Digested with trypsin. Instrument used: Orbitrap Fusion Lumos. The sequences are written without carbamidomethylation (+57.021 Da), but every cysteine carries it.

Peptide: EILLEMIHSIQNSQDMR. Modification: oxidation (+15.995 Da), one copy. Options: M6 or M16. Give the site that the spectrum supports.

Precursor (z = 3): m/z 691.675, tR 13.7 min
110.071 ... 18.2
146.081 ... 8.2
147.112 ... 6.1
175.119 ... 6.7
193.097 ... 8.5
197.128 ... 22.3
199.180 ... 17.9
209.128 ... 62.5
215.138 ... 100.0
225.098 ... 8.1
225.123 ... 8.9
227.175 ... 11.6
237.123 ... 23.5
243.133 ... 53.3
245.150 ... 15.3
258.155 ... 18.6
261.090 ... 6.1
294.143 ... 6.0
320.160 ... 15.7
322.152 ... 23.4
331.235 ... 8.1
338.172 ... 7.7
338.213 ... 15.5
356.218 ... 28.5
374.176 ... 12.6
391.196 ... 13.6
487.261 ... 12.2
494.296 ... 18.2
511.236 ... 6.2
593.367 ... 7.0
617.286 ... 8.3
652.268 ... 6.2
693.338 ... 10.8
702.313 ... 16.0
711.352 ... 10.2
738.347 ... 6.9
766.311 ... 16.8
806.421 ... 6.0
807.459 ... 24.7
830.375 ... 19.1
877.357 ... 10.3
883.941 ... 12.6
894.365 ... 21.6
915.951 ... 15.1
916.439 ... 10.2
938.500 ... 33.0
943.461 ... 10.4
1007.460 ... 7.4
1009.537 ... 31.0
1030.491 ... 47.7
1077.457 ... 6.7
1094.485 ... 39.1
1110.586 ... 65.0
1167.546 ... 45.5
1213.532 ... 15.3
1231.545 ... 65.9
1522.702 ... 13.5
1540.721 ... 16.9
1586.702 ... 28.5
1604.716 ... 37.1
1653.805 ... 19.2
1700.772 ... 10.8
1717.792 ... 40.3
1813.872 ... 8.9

For y2 at 322.152, y9 at 1094.485 and y10 at 1231.545, M16 gives a match and placement on M6 gives none. The modification sits at M16, so the peptide is EILLEMIHSIQNSQDM(+15.99)R.

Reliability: confident, 99%
Fragment matches: 175.119 [y1], 322.152 [y2], 652.268 [y5], 766.311 [y6], 894.365 [y7], 1007.460 [y8], 1094.485 [y9], 1231.545 [y10], 738.347 [y12++], 1604.716 [y13], 1717.792 [y14], 915.951 [y15++], 243.133 [b2], 356.218 [b3], 258.155 [y2-CH4SO], 702.313 [y6-CH4SO], 830.375 [y7-CH4SO], 877.357 [y7-NH3], 943.461 [y8-CH4SO], 1030.491 [y9-CH4SO], 1077.457 [y9-NH3], 1167.546 [y10-CH4SO], 1213.532 [y10-H2O], 1540.721 [y13-CH4SO], 1586.702 [y13-H2O], 1653.805 [y14-CH4SO], 1700.772 [y14-NH3], 1813.872 [y15-NH3], 883.941 [y15-CH4SO++], 225.123 [b2-H2O], 338.213 [b3-H2O], 215.138 [a2], 199.180 [internal-IL-CO], 225.098 [internal-HS], 227.175 [internal-IL], 261.090 [internal-EM], 374.176 [internal-LEM], 487.261 [internal-LLEM], 511.236 [internal-EMIH], 110.071 [H immonium]